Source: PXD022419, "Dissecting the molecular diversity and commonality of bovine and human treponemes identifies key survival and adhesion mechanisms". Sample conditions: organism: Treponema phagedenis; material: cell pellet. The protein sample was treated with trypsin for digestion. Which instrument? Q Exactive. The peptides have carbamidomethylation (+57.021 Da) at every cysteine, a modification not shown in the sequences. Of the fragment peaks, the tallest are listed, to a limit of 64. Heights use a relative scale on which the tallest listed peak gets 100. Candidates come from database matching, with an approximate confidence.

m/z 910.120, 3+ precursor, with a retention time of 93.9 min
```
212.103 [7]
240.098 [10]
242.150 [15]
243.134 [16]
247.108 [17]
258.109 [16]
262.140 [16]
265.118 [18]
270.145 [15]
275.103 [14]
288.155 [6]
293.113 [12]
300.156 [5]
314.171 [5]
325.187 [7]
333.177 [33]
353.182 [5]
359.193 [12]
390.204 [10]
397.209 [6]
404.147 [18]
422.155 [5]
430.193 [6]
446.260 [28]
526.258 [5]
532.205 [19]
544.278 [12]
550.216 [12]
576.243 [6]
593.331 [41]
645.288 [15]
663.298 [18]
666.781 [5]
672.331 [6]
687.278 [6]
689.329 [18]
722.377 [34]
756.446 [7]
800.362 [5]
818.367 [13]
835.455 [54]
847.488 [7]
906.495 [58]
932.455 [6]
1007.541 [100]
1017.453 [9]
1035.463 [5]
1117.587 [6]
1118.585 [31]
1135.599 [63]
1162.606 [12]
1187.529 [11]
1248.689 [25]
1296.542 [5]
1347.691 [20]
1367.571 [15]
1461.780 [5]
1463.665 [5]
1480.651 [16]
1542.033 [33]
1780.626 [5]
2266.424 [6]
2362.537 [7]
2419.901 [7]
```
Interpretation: EYEQIEKDCTALLQTALEFIADK
How sure: confident
Matched intensity: 69%
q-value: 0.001
Peptide ends: one end was not made by the enzyme
Assigned peaks: int(EQ-H2O) = 240.098 | int(QI) = 242.150 | int(IE) = 243.134 | int(EQ) = 258.109 | y2+ = 262.140 | a2+ = 265.118 | b2-H2O+ = 275.103 | b2+ = 293.113 | int(IAD) = 300.156 | int(ALE) = 314.171 | y3+ = 333.177 | int(LEF) = 390.204 | b3-H2O+ = 404.147 | b3+ = 422.155 | y4+ = 446.260 | b4-H2O+ = 532.205 | b4+ = 550.216 | y5+ = 593.331 | b5-H2O+ = 645.288 | b5+ = 663.298 | y6+ = 722.377 | y7+ = 835.455 | y8+ = 906.495 | y9+ = 1007.541 | b8-H2O+ = 1017.453 | b8+ = 1035.463 | y10-H2O+ = 1117.587 | y10+ = 1135.599 | y11+ = 1248.689 | b10+ = 1296.542 | b11+ = 1367.571 | b12+ = 1480.651